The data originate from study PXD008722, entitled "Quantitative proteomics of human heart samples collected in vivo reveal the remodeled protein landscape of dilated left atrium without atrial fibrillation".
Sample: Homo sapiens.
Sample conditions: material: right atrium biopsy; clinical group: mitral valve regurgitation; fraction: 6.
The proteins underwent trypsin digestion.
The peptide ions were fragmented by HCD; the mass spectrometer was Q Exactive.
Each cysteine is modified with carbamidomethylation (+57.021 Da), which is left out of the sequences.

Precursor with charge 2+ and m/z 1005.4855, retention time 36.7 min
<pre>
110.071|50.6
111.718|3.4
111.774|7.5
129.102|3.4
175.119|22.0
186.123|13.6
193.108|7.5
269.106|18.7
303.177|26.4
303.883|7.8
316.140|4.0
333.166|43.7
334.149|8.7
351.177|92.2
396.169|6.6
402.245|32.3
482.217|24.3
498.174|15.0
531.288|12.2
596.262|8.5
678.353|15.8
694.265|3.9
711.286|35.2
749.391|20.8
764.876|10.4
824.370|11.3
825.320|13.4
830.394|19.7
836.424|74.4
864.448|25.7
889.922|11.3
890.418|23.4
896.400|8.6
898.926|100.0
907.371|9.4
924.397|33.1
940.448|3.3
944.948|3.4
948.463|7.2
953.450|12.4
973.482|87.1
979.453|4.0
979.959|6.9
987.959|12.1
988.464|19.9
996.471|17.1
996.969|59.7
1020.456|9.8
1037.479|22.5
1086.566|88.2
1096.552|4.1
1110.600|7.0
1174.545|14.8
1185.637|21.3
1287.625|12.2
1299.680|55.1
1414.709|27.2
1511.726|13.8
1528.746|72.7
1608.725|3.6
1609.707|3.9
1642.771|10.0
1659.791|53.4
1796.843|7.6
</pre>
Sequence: NVHMNDNVLHSAFEVGAR (high)
Modified residues: none | Calculated mass: 2008.9537 Da | Error: +1.3 ppm | Intensity explained: 89% | Cleavages seen: 16 of 17 | Protein match: GDP-L-fucose synthase (GFUS, Q13630) | Protein positions: 90-107 | Species: Homo sapiens | Precursor neutral mass: 2008.956 Da | Residues the ladder does not order: G16-A17
Labelled peaks:
<pre>
110.071|50.6 "immonium H"
111.718|3.4 "?"
111.774|7.5 "?"
129.102|3.4 "?"
175.119|22.0 "y1"
186.123|13.6 "a2"
193.108|7.5 "?"
269.106|18.7 "internal HM"
303.177|26.4 "y3"
303.883|7.8 "?"
316.140|4.0 "?"
333.166|43.7 "b3-H2O"
334.149|8.7 "b3-NH3"
351.177|92.2 "b3"
396.169|6.6 "?"
402.245|32.3 "y4"
482.217|24.3 "b4"
498.174|15.0 "internal HMND"
531.288|12.2 "y5"
596.262|8.5 "b5"
678.353|15.8 "y6"
694.265|3.9 "b6-NH3"
711.286|35.2 "b6"
749.391|20.8 "y7"
764.876|10.4 "y14++"
824.370|11.3 "?"
825.320|13.4 "b7"
830.394|19.7 "y15++"
836.424|74.4 "y8"
864.448|25.7 "?"
889.922|11.3 "y16-H2O++"
890.418|23.4 "y16-NH3++"
896.400|8.6 "a8"
898.926|100.0 "y16++"
907.371|9.4 "b8-NH3"
924.397|33.1 "b8"
940.448|3.3 "?"
944.948|3.4 "?"
948.463|7.2 "y17++"
953.450|12.4 "?"
973.482|87.1 "y9"
979.453|4.0 "?"
979.959|6.9 "?"
987.959|12.1 "?"
988.464|19.9 "?"
996.471|17.1 "p-H2O++"
996.969|59.7 "p-NH3++"
1020.456|9.8 "b9-NH3"
1037.479|22.5 "b9"
1086.566|88.2 "y10"
1096.552|4.1 "?"
1110.600|7.0 "?"
1174.545|14.8 "b10"
1185.637|21.3 "y11"
1287.625|12.2 "?"
1299.680|55.1 "y12"
1414.709|27.2 "y13"
1511.726|13.8 "y14-NH3"
1528.746|72.7 "y14"
1608.725|3.6 "b14"
1609.707|3.9 "?"
1642.771|10.0 "y15-NH3"
1659.791|53.4 "y15"
1796.843|7.6 "y16"
</pre>